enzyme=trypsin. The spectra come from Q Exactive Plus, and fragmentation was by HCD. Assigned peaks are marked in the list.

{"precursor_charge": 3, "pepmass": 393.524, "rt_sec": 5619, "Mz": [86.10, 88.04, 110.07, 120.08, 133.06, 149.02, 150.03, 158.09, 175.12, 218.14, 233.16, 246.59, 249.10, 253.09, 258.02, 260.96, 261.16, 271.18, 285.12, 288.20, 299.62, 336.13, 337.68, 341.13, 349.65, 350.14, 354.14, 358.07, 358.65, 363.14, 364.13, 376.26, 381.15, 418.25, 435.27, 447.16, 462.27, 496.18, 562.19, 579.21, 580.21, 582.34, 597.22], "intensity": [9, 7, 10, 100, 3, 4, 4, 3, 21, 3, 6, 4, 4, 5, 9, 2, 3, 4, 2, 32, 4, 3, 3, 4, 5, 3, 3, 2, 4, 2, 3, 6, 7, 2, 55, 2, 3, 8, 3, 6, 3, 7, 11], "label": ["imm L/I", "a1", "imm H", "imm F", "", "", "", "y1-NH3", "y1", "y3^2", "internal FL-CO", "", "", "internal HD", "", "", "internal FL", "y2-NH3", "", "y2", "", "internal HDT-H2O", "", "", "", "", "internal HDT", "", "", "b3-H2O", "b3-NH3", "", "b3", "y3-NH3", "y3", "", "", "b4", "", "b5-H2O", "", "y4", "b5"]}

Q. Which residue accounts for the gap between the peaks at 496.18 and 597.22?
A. For a gap of 101.04, the match is threonine (T), with residue mass 101.05.

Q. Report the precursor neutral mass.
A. Result 1177.550 Da; calc: (m/z − 1.00728) × 3.

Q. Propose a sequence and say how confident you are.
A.
- DQHDTFFLR (prob. 0.98)

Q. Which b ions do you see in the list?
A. b3, b4 and b5.